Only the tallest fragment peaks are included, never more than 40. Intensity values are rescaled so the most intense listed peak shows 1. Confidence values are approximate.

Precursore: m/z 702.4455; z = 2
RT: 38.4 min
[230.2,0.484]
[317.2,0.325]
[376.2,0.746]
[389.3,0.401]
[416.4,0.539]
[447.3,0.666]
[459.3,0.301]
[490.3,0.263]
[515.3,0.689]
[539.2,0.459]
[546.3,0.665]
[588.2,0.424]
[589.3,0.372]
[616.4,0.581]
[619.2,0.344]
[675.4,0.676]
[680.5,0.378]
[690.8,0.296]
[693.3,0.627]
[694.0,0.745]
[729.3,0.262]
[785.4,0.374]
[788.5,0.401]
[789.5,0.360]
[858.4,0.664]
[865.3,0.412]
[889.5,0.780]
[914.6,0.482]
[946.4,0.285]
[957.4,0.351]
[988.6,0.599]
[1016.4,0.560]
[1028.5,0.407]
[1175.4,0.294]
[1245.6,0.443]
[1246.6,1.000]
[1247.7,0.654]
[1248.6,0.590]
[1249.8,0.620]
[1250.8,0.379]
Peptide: [TMT6plex]-SVVTLEVAK[TMT6plex], probability 99%
Theoretical neutral mass: 1402.8801 Da
Error: -2.6 ppm
Cleavages seen: 8 of 8
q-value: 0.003
Organism: Homo sapiens
Residues the ladder does not order: none
Peaks accounted for:
317.2  b1
376.2  y1
447.3  y2
515.3  b3
546.3  y3
616.4  b4
675.4  y4
693.3  precursor-H2O^2+
729.3  b5
788.5  y5
858.4  b6
889.5  y6
957.4  b7
988.6  y7
1028.5  b8

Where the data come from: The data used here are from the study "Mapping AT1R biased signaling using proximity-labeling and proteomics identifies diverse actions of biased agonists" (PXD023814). This sample is of Homo sapiens origin. Sample details: material: cells (streptavidin-enriched proximity-labeled proteins); genotype: doxycycline-inducible AT1R-APEX overexpression; extract: biotin-streptavidin enrichment; method: TMT multiplexed labeling, Orbitrap. The peptides come from proteins digested with trypsin. How were the ions fragmented? By CID. Fragment m/z values are accurate only to about 0.5.